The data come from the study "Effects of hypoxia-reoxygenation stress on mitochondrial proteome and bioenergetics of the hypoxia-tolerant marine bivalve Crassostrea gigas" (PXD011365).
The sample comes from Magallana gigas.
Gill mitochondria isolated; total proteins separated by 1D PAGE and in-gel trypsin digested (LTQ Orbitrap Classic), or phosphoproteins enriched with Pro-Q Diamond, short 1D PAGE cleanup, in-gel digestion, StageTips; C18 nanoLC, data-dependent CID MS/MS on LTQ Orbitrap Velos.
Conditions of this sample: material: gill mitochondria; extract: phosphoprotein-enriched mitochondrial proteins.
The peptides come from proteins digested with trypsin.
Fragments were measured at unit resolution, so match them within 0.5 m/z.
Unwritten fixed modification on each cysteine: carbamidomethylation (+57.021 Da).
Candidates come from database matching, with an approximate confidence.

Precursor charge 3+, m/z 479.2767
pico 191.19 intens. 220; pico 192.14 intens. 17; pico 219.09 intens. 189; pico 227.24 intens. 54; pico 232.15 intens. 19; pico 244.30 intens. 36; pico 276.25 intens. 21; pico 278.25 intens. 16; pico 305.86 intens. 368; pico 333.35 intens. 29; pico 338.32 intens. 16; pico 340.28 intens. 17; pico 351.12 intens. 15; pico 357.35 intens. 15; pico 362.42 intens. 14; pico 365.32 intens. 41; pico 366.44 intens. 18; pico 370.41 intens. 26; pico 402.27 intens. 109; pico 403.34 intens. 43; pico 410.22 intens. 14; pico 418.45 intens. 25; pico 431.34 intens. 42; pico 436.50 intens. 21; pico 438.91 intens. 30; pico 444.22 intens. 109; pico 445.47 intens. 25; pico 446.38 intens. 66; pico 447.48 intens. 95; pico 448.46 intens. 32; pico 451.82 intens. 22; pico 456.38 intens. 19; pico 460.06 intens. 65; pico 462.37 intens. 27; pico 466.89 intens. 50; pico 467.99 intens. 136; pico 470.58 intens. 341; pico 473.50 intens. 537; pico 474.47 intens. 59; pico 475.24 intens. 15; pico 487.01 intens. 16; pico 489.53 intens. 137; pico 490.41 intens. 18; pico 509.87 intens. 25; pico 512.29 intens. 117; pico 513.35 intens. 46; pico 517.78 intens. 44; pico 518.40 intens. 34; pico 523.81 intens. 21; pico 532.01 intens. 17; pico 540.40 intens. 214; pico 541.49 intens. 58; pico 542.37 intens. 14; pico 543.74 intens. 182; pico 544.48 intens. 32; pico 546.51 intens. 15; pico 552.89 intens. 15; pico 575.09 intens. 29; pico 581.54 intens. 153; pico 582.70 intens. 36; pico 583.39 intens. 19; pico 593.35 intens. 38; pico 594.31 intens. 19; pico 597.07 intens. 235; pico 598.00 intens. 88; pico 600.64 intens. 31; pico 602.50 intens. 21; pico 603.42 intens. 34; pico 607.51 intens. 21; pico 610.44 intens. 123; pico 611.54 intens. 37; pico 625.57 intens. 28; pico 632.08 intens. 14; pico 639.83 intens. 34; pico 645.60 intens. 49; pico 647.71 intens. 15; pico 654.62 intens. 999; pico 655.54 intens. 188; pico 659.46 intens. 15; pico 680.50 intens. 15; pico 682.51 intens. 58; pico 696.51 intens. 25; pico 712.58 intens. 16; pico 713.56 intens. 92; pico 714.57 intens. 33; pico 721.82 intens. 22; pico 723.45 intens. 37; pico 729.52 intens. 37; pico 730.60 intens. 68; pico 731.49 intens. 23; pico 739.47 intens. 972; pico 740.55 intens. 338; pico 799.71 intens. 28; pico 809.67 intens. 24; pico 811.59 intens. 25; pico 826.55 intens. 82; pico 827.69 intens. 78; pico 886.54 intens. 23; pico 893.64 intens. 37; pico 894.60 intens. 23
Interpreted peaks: y11^2 = 654.62, y5^2 = 305.86, y10^2 = 597.07, y9^2 = 540.40, y5 = 610.44, y3 = 402.27, y8^2 = 447.48, b6 = 713.56, b7 = 826.55, y5 iso1 = 611.54, y6 = 723.45, y8 = 893.64, b2 = 244.30, b6 iso1 = 714.57, y8 iso1 = 894.60
Plausible peptides:
  KDLWGLIHAINR (99%)
Elemental formula: C66H106N20O16; Matched intensity: 30%; Backbone bonds with an ion: 7 of 11; Neutral mass: 1434.808 Da